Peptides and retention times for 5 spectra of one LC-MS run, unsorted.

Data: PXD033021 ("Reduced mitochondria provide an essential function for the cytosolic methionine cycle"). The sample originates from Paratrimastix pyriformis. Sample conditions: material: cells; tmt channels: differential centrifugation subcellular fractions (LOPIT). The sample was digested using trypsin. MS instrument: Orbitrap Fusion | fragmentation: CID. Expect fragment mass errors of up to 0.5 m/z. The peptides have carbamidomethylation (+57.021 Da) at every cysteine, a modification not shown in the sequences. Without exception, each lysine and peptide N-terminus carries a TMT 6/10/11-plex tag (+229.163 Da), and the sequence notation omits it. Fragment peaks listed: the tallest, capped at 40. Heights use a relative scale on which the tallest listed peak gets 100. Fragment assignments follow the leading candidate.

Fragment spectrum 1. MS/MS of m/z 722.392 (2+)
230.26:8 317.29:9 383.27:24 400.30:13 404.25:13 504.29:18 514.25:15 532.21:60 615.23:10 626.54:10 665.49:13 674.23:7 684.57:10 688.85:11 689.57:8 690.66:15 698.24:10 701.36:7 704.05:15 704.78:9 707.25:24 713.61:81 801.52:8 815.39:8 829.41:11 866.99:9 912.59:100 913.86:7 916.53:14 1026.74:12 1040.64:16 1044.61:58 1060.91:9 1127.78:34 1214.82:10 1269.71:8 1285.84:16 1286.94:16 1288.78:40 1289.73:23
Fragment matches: {"y3": 400.30, "y5": 615.23, "y7": 815.39, "y8": 912.59, "y9": 1040.64, "y10": 1127.78, "b1": 317.29, "b2": 404.25, "b3": 532.21, "b6": 829.41, "b7": 916.53, "b8": 1044.61, "b10": 1269.71, "y3-NH3": 383.27, "b3-H2O": 514.25, "a3": 504.29, "a6": 801.52, "p-H2O++": 713.61}
Best hit: SSQPSLSQPQR (confident)
tR = 45.9 min

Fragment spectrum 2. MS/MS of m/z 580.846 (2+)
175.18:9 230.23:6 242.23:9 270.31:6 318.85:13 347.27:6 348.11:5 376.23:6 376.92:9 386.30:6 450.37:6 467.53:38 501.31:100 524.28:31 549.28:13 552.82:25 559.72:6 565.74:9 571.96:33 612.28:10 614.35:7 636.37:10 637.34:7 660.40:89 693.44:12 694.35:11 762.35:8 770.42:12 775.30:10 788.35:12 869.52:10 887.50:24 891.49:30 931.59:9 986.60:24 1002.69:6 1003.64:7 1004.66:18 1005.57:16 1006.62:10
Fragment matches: {"y1": 175.18, "y6": 660.40, "y7": 775.30, "b2": 386.30, "b3": 501.31, "b4": 614.35, "b6": 788.35, "b7": 887.50, "b8": 986.60, "b6-H2O": 770.42, "b7-H2O": 869.52, "p-H2O++": 571.96}
Best hit: GVDISSVVR (confident)
tR = 88.6 min

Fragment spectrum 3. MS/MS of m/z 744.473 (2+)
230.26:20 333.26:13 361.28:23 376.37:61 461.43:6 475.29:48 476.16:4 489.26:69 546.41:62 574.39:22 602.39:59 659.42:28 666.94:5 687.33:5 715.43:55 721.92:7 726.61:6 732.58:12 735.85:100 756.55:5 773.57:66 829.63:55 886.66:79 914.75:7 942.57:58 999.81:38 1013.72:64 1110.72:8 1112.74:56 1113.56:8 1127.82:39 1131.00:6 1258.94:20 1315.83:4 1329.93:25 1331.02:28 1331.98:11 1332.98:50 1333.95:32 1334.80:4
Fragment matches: {"y1": 376.37, "y2": 475.29, "y3": 546.41, "y4": 659.42, "y5": 773.57, "y6": 886.66, "y7": 999.81, "y8": 1127.82, "b1": 361.28, "b2": 489.26, "b3": 602.39, "b4": 715.43, "b5": 829.63, "b6": 942.57, "b7": 1013.72, "b8": 1112.74, "y5-NH3": 756.55, "y8-NH3": 1110.72, "a1": 333.26, "a2": 461.43, "a3": 574.39, "a6": 914.75, "p-H2O++": 735.85, "y2 isotope": 476.16, "b8 isotope": 1113.56}
Best hit: MQILNLAVK (confident)
tR = 124.3 min

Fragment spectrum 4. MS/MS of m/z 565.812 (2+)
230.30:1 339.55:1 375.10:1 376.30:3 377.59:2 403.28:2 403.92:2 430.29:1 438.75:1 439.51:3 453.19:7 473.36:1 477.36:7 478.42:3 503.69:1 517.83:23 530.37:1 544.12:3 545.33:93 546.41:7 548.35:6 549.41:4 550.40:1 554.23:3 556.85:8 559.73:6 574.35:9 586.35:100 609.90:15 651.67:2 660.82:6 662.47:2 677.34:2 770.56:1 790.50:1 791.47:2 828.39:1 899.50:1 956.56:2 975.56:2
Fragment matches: {"y5": 586.35, "b3": 545.33, "p-H2O++": 556.85, "b3 isotope": 546.41}
Best hit: SLDPWAGR (fairly confident)
tR = 86.2 min

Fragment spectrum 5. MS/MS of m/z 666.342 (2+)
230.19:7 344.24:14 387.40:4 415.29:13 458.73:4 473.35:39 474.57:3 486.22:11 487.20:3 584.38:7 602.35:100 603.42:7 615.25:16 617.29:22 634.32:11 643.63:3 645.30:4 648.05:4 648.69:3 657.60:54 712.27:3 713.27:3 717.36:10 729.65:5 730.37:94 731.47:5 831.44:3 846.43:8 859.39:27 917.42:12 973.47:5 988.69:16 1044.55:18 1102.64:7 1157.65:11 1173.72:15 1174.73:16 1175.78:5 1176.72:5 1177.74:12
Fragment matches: {"y5": 473.35, "y6": 602.35, "y7": 717.36, "y8": 846.43, "y9": 917.42, "y10": 988.69, "b1": 344.24, "b2": 415.29, "b3": 486.22, "b4": 615.25, "b5": 730.37, "b6": 859.39, "b8": 973.47, "b9": 1044.55, "b10": 1157.65, "y6-H2O": 584.38, "b5-H2O": 712.27, "b5-NH3": 713.27, "a2": 387.40, "a6": 831.44, "p-H2O++": 657.60, "b3 isotope": 487.20, "y6 isotope": 603.42, "b5 isotope": 731.47}
Best hit: NAAEDEGGAIR (confident)
tR = 44.4 min